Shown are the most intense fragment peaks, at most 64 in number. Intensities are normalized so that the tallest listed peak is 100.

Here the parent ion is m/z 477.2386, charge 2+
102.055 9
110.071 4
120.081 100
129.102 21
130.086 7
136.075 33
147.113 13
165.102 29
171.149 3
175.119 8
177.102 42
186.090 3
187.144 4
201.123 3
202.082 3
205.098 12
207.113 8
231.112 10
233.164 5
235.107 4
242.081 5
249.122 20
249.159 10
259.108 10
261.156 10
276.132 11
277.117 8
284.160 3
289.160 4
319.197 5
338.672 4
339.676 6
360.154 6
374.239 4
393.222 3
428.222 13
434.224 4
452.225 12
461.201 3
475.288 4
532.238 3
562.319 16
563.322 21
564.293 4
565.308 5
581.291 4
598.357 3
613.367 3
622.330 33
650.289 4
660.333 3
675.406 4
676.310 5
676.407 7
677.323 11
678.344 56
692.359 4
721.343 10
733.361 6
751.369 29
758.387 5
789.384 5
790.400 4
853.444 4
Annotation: 147.11 is y1 +K, 319.20 is y3 +TA, 434.22 is y4 +D, 581.29 is y5 +F, 678.34 is y6 +P, 339.68 is y6²⁺, 276.13 is b2 +FQ, 129.10 is y1-H2O, 130.09 is y1-NH3, 201.12 is y2-NH3, 660.33 is y6-H2O, 789.38 is y7-NH3, 259.11 is b2-NH3, 360.15 is int(PFD), 461.20 is int(PFDT), 532.24 is int(PFDTA), 120.08 is F immonium
Best match: FQPFDTAK
Conf.: 0.99
Mods: none; Elemental formula: C45H64N10O13; Theoretical neutral mass: 952.4654 Da; Mass error: -2.9 ppm; Explained intensity: 37%; Backbone bonds with an ion: 5 of 7; Measured neutral mass: 952.463 Da; Order not fixed by the main ion series: F1-Q2, T6-A7
Probable co-eluting peptide: GFEGLYNR (2+), giving 175.12 is y1, 205.10 is b2, 289.16 is y2, 452.23 is y3, 565.31 is y4, 622.33 is y5, 751.37 is y6

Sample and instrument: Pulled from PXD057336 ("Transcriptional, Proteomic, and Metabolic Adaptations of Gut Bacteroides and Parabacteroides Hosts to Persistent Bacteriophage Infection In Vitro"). For digestion, trypsin was used. Fragmentation by HCD; spectra measured on Orbitrap Exploris 480.